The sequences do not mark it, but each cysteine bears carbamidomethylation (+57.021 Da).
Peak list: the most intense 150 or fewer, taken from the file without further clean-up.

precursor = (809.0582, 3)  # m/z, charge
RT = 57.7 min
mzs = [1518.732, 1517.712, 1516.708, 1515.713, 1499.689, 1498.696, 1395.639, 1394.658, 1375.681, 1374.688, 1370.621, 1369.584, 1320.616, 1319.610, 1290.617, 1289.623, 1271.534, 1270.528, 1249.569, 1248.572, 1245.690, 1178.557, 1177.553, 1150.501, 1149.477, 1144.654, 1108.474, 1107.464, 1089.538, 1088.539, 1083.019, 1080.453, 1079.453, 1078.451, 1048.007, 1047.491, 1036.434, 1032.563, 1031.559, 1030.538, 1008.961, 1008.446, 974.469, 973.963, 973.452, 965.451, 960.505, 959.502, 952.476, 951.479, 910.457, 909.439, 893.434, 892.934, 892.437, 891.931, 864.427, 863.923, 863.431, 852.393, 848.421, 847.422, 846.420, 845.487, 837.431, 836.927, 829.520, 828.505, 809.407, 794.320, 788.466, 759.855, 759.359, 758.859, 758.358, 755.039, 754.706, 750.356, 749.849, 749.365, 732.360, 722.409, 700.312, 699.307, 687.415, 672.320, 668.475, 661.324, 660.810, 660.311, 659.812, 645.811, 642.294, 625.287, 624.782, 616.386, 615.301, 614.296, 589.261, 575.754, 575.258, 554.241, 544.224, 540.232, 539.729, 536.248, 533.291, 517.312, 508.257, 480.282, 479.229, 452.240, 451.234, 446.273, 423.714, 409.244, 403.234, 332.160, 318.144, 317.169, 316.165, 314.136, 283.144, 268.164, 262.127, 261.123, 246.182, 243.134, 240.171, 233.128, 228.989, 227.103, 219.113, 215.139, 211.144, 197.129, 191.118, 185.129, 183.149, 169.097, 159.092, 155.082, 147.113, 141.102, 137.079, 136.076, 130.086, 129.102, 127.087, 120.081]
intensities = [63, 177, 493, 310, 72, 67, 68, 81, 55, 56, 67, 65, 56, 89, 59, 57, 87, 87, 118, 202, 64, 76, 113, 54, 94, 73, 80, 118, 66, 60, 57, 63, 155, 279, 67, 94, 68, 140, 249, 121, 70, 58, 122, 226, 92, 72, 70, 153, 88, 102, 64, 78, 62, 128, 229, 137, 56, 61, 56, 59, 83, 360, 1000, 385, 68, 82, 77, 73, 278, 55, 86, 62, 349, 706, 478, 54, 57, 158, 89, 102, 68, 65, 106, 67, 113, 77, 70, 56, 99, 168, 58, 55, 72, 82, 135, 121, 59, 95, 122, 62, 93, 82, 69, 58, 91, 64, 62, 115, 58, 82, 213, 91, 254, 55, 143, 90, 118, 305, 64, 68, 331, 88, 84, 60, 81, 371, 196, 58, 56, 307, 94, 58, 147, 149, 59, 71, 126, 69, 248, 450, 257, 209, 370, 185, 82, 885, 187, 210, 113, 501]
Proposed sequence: AMGPEDKDYAVAFAIPTDTEGVK
Confidence in the match: firm
PTMs: none
Formula: C107H165N25O37S
Calculated monoisotopic mass: 2424.1519 Da
Share of listed intensity explained: 30%
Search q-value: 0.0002
Neutral mass: 2424.153 Da
Order not shown by the fragments: M2-A10, T17-D18, T19-G21
Annotation:
- y8, 846.420
- Y immonium, 136.076
- F immonium, 120.081
- y1, 147.113
- y8 13C, 847.422
- b10, 1078.451
- y1-H2O, 129.102
- b12, 1248.572
- y2, 246.182
- y1-NH3, 130.086
- b10 13C, 1079.453
- y9, 959.502
- y8(2+), 423.714
- b12(2+), 624.782
- b11(2+), 589.261
- y10, 1030.538
- AFAI internal, 403.234
- b12 13C, 1249.569
- y22(2+), 1177.553
- y7, 749.365
- b10(2+), 539.729
- PTD internal, 314.136
- y8 13C2, 848.421
- Y immonium 13C, 137.079
- b12(2+) 13C, 625.287
- y9 13C, 960.505
- PTDTE internal, 544.224
- b13, 1395.639
- b10 13C2, 1080.453
- y5, 533.291
- b10(2+) 13C, 540.232

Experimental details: Sample details: organism: Metallosphaera javensis; material: whole cells; treatment: none (host monoculture). The protease here was trypsin. Spectra were acquired by HCD fragmentation; the instrument was Orbitrap Exploris 480.